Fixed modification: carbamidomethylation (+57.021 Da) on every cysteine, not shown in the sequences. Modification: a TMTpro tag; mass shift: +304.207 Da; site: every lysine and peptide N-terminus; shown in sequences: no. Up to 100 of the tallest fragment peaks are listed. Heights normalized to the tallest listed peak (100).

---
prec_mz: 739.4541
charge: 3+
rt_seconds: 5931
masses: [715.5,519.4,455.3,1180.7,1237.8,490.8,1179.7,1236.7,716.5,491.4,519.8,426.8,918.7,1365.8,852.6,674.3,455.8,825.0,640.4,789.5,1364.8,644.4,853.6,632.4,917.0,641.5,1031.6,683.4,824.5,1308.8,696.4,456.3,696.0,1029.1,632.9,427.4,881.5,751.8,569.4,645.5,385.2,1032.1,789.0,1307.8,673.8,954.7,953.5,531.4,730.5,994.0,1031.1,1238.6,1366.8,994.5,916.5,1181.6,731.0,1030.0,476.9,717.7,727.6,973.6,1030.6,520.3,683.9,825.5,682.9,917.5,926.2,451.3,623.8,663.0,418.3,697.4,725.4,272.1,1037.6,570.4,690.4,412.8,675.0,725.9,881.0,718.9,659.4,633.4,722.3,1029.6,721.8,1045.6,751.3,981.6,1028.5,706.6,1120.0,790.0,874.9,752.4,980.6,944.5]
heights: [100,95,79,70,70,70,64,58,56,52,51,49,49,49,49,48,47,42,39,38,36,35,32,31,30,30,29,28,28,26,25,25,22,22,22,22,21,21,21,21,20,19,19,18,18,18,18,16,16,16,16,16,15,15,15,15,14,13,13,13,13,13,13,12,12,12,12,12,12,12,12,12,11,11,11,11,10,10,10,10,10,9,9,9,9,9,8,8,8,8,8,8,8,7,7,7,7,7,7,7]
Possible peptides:
  LLLAHGAGPETLVALALPR - 99%
Mods: only the fixed ones
Calculated mass: 2215.3377 Da
Matched intensity: 45%
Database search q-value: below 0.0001
Protein match: Siderophore biosynthesis non-ribosomal peptide synthetase modules, Bacillibactin synthetase component F (KY5_0912, A0A291Q2E3)
Order not shown by the fragments: H5-G6, P9-E10, T11-V13, P18-R19
What each peak is: 272.1 y2 +PR | 385.2 y3 +L | 456.3 y4 +A | 569.4 y5 +L | 640.4 y6 +A | 953.5 y9 +TLV | 1179.7 y11 +PE | 1236.7 y12 +G | 1307.8 y13 +A | 751.3 y15²⁺ +HG | 418.3 b1 +L | 531.4 b2 +L | 644.4 b3 +L | 715.5 b4 +A | 455.3 b6²⁺ +HG | 980.6 b7 +A | 490.8 b7²⁺ | 1037.6 b8 +G | 519.4 b8²⁺ | 632.4 b10²⁺ +PE | 789.5 b13²⁺ +TLV | 824.5 b14²⁺ +A | 881.0 b15²⁺ +L | 917.0 b16²⁺ +A | 973.6 b17²⁺ +L | 730.5 b12-H2O²⁺ | 426.8 b5²⁺ or y8²⁺ | 682.9 y14²⁺ or b11²⁺ | 852.6 y8 or b5 | 1364.8 y14 or b11 | 570.4 y5 iso1 | 716.5 b4 iso1

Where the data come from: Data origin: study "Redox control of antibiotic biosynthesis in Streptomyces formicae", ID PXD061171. The material is from Streptomyces formicae. Experimental condition: material: whole-cell biomass; medium: SFM agar; time: 5 days growth. Enzyme: trypsin. The instrument in this experiment was Orbitrap Eclipse; ions were fragmented by CID. Fragment tolerance: 0.5 m/z.